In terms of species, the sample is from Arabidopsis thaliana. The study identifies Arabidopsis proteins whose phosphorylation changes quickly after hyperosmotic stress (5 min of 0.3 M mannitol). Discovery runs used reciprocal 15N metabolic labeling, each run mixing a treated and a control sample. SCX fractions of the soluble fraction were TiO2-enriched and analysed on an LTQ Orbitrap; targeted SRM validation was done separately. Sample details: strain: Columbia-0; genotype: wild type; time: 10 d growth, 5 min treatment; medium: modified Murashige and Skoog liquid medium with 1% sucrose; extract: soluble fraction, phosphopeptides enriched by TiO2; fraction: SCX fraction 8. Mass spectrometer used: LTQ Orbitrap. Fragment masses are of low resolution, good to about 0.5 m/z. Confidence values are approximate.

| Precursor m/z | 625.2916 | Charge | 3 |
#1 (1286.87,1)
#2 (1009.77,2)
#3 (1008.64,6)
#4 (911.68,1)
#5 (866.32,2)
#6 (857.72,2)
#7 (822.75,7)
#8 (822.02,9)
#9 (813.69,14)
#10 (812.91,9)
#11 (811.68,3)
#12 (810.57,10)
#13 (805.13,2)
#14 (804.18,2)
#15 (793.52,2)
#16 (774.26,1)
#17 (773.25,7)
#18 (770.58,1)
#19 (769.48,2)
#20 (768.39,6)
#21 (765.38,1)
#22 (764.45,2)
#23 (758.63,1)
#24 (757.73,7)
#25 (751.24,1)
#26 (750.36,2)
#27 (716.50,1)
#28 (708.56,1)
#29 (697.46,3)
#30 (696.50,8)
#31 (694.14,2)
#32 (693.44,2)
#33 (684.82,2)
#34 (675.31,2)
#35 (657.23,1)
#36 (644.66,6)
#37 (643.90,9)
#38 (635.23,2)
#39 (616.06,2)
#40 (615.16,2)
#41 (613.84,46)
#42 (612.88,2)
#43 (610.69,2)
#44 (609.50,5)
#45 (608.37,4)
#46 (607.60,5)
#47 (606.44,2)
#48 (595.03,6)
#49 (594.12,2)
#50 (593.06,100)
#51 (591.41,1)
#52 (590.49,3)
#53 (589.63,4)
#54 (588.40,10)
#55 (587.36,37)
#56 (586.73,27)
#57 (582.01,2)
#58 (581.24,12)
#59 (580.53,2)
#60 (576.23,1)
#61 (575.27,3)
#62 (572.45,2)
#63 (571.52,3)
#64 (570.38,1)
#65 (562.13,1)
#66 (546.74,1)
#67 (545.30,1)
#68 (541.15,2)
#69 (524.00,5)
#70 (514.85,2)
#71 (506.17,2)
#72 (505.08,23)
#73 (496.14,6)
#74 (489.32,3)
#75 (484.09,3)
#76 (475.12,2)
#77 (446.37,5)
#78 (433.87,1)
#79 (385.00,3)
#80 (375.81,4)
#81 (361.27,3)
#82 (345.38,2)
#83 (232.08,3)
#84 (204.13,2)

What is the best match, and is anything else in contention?
1) C[Carbamidomethyl]AEKVPT[Phospho]PTNSYTGIR (98%)

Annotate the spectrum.
345.38 (y3) | 446.37 (y4) | 609.50 (y5) | 696.50 (y6) | 810.57 (y7) | 1008.64 (y9) | 505.08 (y9²⁺) | 643.90 (y11²⁺) | 693.44 (y12²⁺) | 757.73 (y13²⁺) | 822.02 (y14²⁺) | 232.08 (b2) | 361.27 (b3) | 489.32 (b4) | 595.03 (y11-H3PO4²⁺) | 773.25 (y14-H3PO4²⁺) | 812.91 (y14-H2O²⁺) | 813.69 (y14-NH3²⁺) | 768.39 (b7-H3PO4) | 385.00 (b7-H3PO4²⁺) | 484.09 (b9-H3PO4²⁺) | 581.24 (b10-H2O²⁺ or b10-NH3²⁺) | 586.73 (y10-H2O²⁺ or y10-NH3²⁺) | 593.06 (prec-H3PO4³⁺) | 610.69 (y5 iso1) | 697.46 (y6 iso1) | 769.48 (b7-H3PO4 iso1) | 811.68 (y7 iso1) | 1009.77 (y9 iso1)

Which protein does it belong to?
Catalase-3 (CAT3, Q42547), residues 402 to 417.

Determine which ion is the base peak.
That's prec-H3PO4³⁺ at m/z 593.06, in other words the whole peptide after loss of phosphoric acid.

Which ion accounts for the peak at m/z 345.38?
It is y3 at m/z 345.38: the last 3 residues (GIR), charge 1+.

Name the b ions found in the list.
b2, b3 and b4.